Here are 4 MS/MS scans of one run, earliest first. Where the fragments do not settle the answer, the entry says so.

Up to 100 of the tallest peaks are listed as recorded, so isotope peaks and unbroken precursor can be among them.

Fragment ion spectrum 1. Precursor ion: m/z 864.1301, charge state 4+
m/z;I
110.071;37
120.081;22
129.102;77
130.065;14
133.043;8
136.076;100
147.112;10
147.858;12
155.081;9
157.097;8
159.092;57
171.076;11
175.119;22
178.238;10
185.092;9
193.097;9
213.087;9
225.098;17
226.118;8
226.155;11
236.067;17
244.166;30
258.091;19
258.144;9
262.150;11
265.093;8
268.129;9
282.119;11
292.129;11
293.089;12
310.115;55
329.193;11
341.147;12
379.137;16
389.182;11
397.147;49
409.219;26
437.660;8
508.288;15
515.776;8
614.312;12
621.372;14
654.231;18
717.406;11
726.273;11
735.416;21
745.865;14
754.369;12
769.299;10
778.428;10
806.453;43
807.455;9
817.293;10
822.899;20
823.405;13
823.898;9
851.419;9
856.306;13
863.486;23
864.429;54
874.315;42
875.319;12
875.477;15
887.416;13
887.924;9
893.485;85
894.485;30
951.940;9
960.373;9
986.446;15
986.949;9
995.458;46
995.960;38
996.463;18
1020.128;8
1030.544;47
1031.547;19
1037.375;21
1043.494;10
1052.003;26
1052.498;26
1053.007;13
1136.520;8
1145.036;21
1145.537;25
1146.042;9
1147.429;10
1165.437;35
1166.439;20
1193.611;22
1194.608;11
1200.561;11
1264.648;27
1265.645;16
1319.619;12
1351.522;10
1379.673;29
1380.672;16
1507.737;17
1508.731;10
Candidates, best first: {"[Carbamidomethyl]-DHSPC[Carbamidomethyl]YGYQWLSEEHQDAYHSANLVFSR": "40%", "DH[Carbamidomethyl]SPC[Carbamidomethyl]YGYQWLSEEHQDAYHSANLVFSR": "25%"}
What each peak is for the first candidate:
mz,ion
136.076,Imm-Y
893.485,y8
159.092,Imm-W
310.115,b2
397.147,b3
1030.544,y9
995.458,y17++
806.453,y7
874.315,b7
995.960,y17++ 13C
110.071,Imm-H
1165.437,b9
894.485,y8 13C
1379.673,y12
1264.648,y11
409.219,y3
1052.003,y18++
1052.498,y18++ 13C
1145.537,y19++ 13C
120.081,Imm-F
1193.611,y10
175.119,y1
1145.036,y19++
735.416,y6
1037.375,b8
822.899,y14++
1166.439,b9 13C
1031.547,y9 13C
258.091,int. PC[Carbamidomethyl]
996.463,y17++ 13C2
654.231,b5
1507.737,y13
225.098,int. HS
379.137,b3-H2O
1380.672,y12 13C
1265.645,y11 13C
986.446,y17-H2O++
508.288,y4
875.477,y8-H2O
621.372,y5
887.416,y15++
823.405,y14++ 13C
1053.007,y18++ 13C2
856.306,b7-H2O
875.319,b7 13C
754.369,y13++
292.129,int. YQ
282.119,a2
1200.561,y20-NH3++
262.150,y2
717.406,y6-H2O
1194.608,y10 13C
1043.494,y18-NH3++
1508.731,y13 13C
817.293,b6
769.299,int. PC[Carbamidomethyl]YGYQ
1147.429,b9-H2O
1351.522,b10
807.455,y7 13C
951.940,y16++
986.949,y17-H2O++ 13C
185.092,int. SP
1146.042,y19++ 13C2
887.924,y15++ 13C
515.776,y9++
1136.520,y19-NH3++
437.660,b7++
157.097,int. SP-CO
133.043,Imm-C(cam)

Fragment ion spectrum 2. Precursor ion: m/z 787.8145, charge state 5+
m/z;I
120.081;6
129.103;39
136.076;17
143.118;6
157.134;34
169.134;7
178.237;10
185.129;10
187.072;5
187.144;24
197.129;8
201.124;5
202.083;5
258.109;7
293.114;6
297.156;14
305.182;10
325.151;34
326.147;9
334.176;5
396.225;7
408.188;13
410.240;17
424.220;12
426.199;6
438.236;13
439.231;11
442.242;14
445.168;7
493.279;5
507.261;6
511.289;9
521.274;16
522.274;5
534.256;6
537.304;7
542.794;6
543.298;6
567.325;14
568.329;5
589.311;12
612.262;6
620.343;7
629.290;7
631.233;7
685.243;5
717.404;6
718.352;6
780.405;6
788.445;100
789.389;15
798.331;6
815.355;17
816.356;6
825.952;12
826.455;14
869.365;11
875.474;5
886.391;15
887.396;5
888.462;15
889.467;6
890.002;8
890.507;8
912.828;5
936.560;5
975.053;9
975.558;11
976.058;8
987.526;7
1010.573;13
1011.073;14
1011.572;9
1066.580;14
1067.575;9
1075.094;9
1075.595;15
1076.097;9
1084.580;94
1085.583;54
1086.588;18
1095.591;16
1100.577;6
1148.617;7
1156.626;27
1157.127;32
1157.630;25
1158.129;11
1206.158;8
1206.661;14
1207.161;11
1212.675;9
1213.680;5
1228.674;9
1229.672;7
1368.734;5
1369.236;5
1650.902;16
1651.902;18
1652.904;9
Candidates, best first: unidentified

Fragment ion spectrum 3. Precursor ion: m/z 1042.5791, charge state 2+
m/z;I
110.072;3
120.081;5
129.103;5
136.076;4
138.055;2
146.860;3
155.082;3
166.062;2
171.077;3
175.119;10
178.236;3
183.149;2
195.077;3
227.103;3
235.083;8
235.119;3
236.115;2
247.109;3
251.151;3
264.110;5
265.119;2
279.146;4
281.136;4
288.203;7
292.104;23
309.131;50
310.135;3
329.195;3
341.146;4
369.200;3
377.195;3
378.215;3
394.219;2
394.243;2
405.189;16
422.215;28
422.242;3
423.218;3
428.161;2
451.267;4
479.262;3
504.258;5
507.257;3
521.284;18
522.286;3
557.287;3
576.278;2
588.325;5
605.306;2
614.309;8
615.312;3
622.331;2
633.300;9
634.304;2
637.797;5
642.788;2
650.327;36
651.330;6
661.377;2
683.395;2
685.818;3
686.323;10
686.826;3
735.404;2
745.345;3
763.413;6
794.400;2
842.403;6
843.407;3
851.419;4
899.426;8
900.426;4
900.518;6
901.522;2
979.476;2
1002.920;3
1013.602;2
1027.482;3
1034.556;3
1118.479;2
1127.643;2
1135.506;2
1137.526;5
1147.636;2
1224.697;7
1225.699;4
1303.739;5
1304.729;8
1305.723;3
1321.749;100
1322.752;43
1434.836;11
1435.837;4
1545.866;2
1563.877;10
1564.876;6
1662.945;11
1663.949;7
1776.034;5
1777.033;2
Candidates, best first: {"[Carbamidomethyl]-NHLVEIPPNLPSSLVELR": "40%", "NH[Carbamidomethyl]LVEIPPNLPSSLVELR": "30%"}
What each peak is for the first candidate:
mz,ion
1321.749,y12
309.131,b2
1322.752,y12 13C
650.327,b5
422.215,b3
292.104,b2-NH3
521.284,b4
405.189,b3-NH3
1434.836,y13
1662.945,y15
1563.877,y14
175.119,y1
633.300,b5-NH3
1304.729,y12-NH3
288.203,y2
1224.697,y11
1663.949,y15 13C
900.518,y8
651.330,b5 13C
1564.876,y14 13C
763.413,b6
504.258,b4-NH3
1303.739,y12-H2O
1776.034,y16
281.136,a2
1435.837,y13 13C
1225.699,y11 13C
479.262,int. HLVE
110.072,Imm-H
423.218,b3 13C
1305.723,y12-NH3 13C
251.151,int. HL
310.135,b2 13C
522.286,b4 13C
422.242,int. IPPN
634.304,b5-NH3 13C
1013.602,y9
1545.866,y14-H2O
622.331,a5
661.377,y12++
1777.033,y16 13C
394.219,a3
1127.643,y10
901.522,y8 13C

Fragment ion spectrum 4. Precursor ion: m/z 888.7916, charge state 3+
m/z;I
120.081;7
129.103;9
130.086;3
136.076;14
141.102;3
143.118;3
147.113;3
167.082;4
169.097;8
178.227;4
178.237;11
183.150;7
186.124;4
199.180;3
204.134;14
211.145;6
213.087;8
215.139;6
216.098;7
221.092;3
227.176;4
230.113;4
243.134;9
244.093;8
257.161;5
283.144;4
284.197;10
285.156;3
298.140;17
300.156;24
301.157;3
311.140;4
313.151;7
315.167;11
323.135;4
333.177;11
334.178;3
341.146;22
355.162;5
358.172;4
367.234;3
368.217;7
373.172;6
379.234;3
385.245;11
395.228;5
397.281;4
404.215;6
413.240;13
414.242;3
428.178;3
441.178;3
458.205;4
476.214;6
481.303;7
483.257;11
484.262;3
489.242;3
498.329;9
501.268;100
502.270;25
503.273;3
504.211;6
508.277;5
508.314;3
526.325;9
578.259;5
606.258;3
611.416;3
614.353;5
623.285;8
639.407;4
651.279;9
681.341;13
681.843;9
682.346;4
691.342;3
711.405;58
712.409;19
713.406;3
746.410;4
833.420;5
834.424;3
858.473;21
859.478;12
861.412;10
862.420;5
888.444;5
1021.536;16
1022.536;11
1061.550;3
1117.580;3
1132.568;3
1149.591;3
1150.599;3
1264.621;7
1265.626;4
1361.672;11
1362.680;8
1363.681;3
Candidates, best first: {"LEGLLLGYGSNVSPN[Deamidated]QYFPLPAEGK": "95%"}
Modified residues: deamidation on N15
Formula: C123H186N28O38
Calculated monoisotopic mass: 2663.3483 Da
What each peak is:
mz,ion
501.268,y5
711.405,y7
502.270,y5 13C
300.156,b3
341.146,int. PN[Deamidated]Q
858.473,y8
712.409,y7 13C
298.140,int. PAE
1021.536,y9
136.076,Imm-Y
204.134,y2
413.240,b4
681.341,y12++
859.478,y8 13C
333.177,y3
483.257,y5-H2O
315.167,y3-H2O
1361.672,y12
1022.536,y9 13C
385.245,a4
284.197,int. GLL
526.325,b5
681.843,y12++ 13C
651.279,int. PN[Deamidated]QYF
243.134,b2
129.103,y1-H2O
498.329,a5
169.097,int. PA
213.087,int. PN[Deamidated]
244.093,int. N[Deamidated]Q
1362.680,y12 13C
216.098,int. N[Deamidated]Q-CO
183.150,int. PL-CO
1264.621,y11
120.081,Imm-F
215.139,a2
211.145,int. PL
504.211,int. PN[Deamidated]QY
404.215,y4
355.162,int. PAEG
395.228,b4-H2O
614.353,y6
508.277,int. PLPAE
227.176,int. LL
1265.626,y11 13C
311.140,int. YF
639.407,b6
397.281,int. GLLL
358.172,int. GSNV
283.144,int. YF-CO
186.124,y2-H2O
682.346,y12++ 13C2
147.113,y1
130.086,y1-NH3
611.416,a6
301.157,b3 13C
1117.580,b11
713.406,y7 13C2
1132.568,y10-NH3
1150.599,y10 13C
141.102,int. PA-CO
503.273,y5 13C2
428.178,int. SPN[Deamidated]Q
379.234,int. PLPA
508.314,b5-H2O
414.242,b4 13C
1149.591,y10
484.262,y5-H2O 13C
1363.681,y12 13C2
199.180,int. LL-CO
334.178,int. LGY
221.092,int. GY

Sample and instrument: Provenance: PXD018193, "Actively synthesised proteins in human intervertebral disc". Material from Homo sapiens was analysed. Experimental condition: material: nucleus pulposus; clinical group: adolescent idiopathic scoliosis (young, non-degenerated); treatment: ex vivo explant culture with heavy arginine and lysine in hypoxia (1% oxygen); time: 7 days; medium: arginine- and lysine-free alpha-MEM with 10% dialysed FBS, Arg6 and Lys4. The protein sample was treated with trypsin for digestion. Spectra from Orbitrap Fusion Lumos, fragmentation method HCD.